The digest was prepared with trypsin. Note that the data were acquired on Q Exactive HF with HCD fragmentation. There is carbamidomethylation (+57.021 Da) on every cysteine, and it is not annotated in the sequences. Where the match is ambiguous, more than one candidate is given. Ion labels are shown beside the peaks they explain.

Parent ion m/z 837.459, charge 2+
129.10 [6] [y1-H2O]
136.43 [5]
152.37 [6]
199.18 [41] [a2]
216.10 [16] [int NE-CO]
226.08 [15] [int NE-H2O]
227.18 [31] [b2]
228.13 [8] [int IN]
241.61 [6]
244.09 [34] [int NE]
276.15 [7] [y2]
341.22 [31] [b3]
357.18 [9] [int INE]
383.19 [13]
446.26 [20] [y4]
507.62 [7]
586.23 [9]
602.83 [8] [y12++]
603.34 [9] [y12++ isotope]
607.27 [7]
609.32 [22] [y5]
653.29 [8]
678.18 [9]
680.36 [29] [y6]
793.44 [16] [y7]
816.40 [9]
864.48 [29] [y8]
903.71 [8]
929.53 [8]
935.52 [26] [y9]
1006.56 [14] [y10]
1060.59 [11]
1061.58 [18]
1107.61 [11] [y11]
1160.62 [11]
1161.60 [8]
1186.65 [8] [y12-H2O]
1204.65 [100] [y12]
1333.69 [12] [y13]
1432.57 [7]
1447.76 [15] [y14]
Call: IINEPTAAALAYGLEK, probability 99%
Mods: none
Elemental formula: C76H124N18O24
Intensity explained: 78%
Cleavages seen: 12 of 15
Observed mass: 1672.903 Da